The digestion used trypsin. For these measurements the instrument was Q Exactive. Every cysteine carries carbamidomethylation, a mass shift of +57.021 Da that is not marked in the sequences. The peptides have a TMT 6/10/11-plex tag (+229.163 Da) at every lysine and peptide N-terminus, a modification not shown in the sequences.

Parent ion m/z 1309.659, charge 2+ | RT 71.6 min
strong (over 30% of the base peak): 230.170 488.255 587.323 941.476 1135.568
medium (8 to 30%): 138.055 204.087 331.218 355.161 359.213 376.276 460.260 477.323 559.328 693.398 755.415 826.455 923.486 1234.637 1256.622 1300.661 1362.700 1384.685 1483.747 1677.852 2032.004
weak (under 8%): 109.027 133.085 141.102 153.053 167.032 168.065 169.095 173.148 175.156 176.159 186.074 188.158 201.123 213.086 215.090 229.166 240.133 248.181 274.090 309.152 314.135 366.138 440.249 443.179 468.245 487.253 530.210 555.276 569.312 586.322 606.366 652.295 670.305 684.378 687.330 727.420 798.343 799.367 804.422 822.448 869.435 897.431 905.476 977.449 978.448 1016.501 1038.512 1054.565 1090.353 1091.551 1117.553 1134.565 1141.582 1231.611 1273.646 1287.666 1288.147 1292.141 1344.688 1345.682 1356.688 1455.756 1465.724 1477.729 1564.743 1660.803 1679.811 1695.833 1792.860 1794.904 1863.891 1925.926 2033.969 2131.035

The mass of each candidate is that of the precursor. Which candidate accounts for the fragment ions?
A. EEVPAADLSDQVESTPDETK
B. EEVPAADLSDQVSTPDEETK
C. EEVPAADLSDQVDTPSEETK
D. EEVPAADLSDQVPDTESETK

D, which is EEVPAADLSDQVPDTESETK.

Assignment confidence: 99%
Peak assignments:
376.276  y(1)
477.323  y(2)
606.366  y(3)
693.398  y(4)
822.448  y(5)
923.486  y(6)
1038.512  y(7)
1135.568  y(8)
1234.637  y(9)
1362.700  y(10)
1477.729  y(11)
1564.743  y(12)
1677.852  y(13)
1792.860  y(14)
1863.891  y(15)
2032.004  y(17)
1016.501  y(17)++
2131.035  y(18)
359.213  b(1)
488.255  b(2)
587.323  b(3)
684.378  b(4)
755.415  b(5)
826.455  b(6)
941.476  b(7)
1054.565  b(8)
1141.582  b(9)
1256.622  b(10)
1384.685  b(11)
1483.747  b(12)
1695.833  b(14)
1925.926  b(16)
804.422  y(5)-H2O
905.476  y(6)-H2O
1117.553  y(8)-H2O
1344.688  y(10)-H2O
1345.682  y(10)-NH3
1660.803  y(13)-NH3
569.312  b(3)-H2O
1465.724  b(12)-H2O
331.218  a(1)
460.260  a(2)
559.328  a(3)
727.420  a(5)
1356.688  a(11)
1455.756  a(12)
1300.661  precursor-H2O++
141.102  internal-PA-CO
169.095  internal-PA
201.123  internal-LS
213.086  internal-PD
240.133  internal-PAA
314.135  internal-PDT
355.161  internal-PAAD
443.179  internal-PDTE
468.245  internal-PAADL
530.210  internal-PDTES
555.276  internal-PAADLS
230.170  intact tag